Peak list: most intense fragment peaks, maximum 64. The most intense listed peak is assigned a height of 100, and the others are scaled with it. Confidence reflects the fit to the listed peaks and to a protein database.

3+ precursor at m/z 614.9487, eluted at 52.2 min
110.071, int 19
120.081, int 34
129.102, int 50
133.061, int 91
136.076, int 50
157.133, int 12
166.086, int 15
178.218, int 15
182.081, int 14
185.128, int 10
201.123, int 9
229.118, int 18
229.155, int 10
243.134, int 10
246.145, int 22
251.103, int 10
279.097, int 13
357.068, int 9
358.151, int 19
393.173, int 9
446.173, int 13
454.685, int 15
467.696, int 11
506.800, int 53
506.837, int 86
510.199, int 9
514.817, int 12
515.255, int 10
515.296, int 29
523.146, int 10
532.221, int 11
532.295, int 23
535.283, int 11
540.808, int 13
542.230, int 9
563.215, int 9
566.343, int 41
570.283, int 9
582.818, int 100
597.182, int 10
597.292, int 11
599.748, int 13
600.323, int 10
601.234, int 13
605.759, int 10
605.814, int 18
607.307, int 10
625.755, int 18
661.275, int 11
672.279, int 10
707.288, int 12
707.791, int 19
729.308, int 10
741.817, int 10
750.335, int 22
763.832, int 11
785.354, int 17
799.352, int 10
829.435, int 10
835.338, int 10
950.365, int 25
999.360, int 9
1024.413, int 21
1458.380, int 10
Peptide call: GHDQYAYDGKDYIALN (confident)
PTMs: none
Precursor error: +1.2 ppm
Share of listed intensity explained: 26%
Bond coverage: 9 of 15
From protein: HLA class I histocompatibility antigen, B alpha chain (HLA-B, P01889)
Observed mass: 1841.824 Da
Explained peaks:
immonium H	110.071
y1	133.061
immonium Y	136.076
y2-NH3	229.118
y2	246.145
b5	601.234
b11²⁺	625.755
b6	672.279
b12²⁺	707.288
b12²⁺ M+1	707.791
b13²⁺	763.832
b14²⁺	799.352
b7	835.338
b8	950.365

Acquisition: Sample organism: Homo sapiens. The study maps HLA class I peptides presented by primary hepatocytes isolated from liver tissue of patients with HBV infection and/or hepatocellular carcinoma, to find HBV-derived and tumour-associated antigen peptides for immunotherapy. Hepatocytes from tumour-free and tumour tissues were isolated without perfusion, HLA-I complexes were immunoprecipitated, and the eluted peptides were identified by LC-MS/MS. Sample details: extract: HLA-I bound peptides (immunoprecipitation). No protease step here; the peptides were measured undigested. For these measurements the instrument was Orbitrap Fusion Lumos and fragmentation was done by HCD.